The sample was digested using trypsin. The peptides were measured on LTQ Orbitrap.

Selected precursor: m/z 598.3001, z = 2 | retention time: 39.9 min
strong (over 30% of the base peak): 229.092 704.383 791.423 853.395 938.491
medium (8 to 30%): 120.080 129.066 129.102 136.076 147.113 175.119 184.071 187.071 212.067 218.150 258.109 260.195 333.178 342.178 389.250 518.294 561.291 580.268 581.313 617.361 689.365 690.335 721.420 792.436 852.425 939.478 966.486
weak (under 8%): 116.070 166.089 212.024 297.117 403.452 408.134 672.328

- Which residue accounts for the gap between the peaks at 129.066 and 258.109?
  Difference 129.043, in line with glutamate (E) (residue mass 129.043).

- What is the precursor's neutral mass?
  1194.586 Da, the result of (m/z minus 1.00728) times 2.

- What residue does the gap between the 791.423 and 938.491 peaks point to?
  Taking the difference yields 147.068, in agreement with phenylalanine (F), residue mass 147.068.

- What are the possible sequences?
  AGEFSSVELTR 99%

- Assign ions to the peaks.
  175.119  y1
389.250  y3
518.294  y4
617.361  y5
791.423  y7
938.491  y8
129.066  b2
258.109  b3
187.071  int. GE
120.080  Imm-F

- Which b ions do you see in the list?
  b2 and b3.

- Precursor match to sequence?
  The calculated m/z is 598.3013, so the error is -2.0 ppm.

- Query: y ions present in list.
  y1, y3, y4, y5, y7 and y8.